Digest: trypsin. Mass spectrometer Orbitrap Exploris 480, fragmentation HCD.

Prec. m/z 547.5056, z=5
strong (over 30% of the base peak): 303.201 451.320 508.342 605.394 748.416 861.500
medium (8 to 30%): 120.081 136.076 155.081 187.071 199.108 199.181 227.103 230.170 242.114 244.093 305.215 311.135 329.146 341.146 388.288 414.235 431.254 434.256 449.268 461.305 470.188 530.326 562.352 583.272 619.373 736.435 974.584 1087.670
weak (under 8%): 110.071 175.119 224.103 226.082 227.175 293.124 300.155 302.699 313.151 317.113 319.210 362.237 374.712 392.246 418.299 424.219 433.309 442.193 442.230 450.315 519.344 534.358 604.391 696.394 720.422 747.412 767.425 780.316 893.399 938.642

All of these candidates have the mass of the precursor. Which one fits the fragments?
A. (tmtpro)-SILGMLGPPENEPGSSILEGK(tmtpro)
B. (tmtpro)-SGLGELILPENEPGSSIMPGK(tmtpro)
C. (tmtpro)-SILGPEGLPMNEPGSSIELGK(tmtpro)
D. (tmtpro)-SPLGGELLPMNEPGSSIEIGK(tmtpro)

(tmtpro)-SGLGELILPENEPGSSIMPGK(tmtpro), option B. Looking at matched b and y ions, we get 3 for A, 13 for B, 3 for C and 3 for D.

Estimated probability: 99%
What each peak is: 451.320 y1+ | 508.342 y2+ | 605.394 y3+ | 303.201 y3++ | 736.435 y4+ | 392.246 b1+ | 449.268 b2+ | 562.352 b3+ | 619.373 b4+ | 748.416 b5+ | 861.500 b6+ | 974.584 b7+ | 1087.670 b8+ | 433.309 y1-H2O+ | 431.254 b2-H2O+ | 534.358 a3+ | 720.422 a5+ | 155.081 int PG | 187.071 int GE | 199.108 int PE-CO | 199.181 int LI-CO | 224.103 int PGS-H2O | 226.082 int EN-H2O | 227.103 int PE | 227.175 int LI | 242.114 int PGS | 244.093 int EN | 300.155 int LGE | 329.146 int PGSS | 341.146 int PEN | 442.230 int PGSSI | 470.188 int PENE | 305.215 intact tag